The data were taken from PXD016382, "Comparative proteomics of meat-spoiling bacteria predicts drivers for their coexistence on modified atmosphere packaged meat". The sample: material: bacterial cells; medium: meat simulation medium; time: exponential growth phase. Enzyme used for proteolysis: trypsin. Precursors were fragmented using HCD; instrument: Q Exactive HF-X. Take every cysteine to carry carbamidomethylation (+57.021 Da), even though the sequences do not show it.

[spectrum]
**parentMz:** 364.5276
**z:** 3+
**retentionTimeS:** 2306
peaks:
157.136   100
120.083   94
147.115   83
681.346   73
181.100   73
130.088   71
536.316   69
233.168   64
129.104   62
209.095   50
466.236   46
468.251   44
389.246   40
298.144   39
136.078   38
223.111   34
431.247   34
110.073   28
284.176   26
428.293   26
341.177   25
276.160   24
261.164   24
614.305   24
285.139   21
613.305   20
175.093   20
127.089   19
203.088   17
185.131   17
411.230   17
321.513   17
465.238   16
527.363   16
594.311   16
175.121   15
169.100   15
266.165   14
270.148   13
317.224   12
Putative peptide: EPAISYFHK
Assignment confidence: 99%
Modifications: none
Elemental formula: C52H74N12O14
Calculated monoisotopic mass: 1090.5447 Da
Mass error: +14.8 ppm
Explained intensity: 58%
Bond coverage: 7 of 8
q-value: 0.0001
Protein's organism: Brochothrix thermosphacta
Order not shown by the fragments: P2-A3
Fragment annotation: y1 = 147.115, y2 = 284.176, y3 = 431.247, y4 = 594.311, y5 = 681.346, y5 2+ = 341.177, y8 3+ = 321.513, b3 = 298.144, b4 = 411.230, y1-H2O = 129.104, y1-NH3 = 130.088, y2-H2O = 266.165, b2-H2O = 209.095, a3 = 270.148, int(AI-CO) = 157.136, int(PA) = 169.100, int(AI) = 185.131, int(FH) = 285.139, imm H = 110.073, imm F = 120.083, imm Y = 136.078